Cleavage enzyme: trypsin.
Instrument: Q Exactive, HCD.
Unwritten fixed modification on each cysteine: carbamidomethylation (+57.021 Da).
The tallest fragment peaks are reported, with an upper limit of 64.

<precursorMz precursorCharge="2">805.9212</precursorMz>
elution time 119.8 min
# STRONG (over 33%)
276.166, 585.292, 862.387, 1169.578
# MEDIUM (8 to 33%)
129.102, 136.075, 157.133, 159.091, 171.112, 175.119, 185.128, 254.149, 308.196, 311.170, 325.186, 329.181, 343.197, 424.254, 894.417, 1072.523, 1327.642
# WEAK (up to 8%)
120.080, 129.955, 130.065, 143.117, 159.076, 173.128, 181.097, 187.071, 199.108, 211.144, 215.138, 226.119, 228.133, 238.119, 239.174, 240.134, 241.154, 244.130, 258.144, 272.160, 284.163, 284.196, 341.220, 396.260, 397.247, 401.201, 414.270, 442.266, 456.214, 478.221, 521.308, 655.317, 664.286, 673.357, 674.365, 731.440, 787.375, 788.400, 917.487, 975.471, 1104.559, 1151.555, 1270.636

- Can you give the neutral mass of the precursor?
  The calculation (m/z − 1.00728) × 2 returns 1609.828 Da.

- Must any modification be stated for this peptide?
  No, none to report.

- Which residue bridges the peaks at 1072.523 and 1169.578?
  A residue mass of 97.053, that of proline (P), matches the observed gap of 97.055.

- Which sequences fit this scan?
  IAVGTPPLPTGESDTR - confident, 99%

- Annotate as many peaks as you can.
  143.117 = internal AV-CO, 157.133 = a2, 159.076 = internal GT, 171.112 = internal AV, 175.119 = y1, 181.097 = internal TP-H2O, 185.128 = b2, 187.071 = internal GE, 199.108 = internal TP, 211.144 = internal PL, 228.133 = internal AVG, 240.134 = internal VGT-H2O, 258.144 = internal VGT, 276.166 = y2, 284.196 = b3, 308.196 = internal PPL, 329.181 = internal AVGT, 341.220 = b4, 414.270 = a5, 424.254 = b5-H2O, 442.266 = b5, 478.221 = y4, 521.308 = b6-H2O, 585.292 = y11++, 655.317 = y13-H2O++, 664.286 = y6, 731.440 = b8-H2O, 862.387 = y8, 975.471 = y9, 1072.523 = y10, 1169.578 = y11, 1327.642 = y13

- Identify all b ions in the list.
  b2, b3, b4 and b5.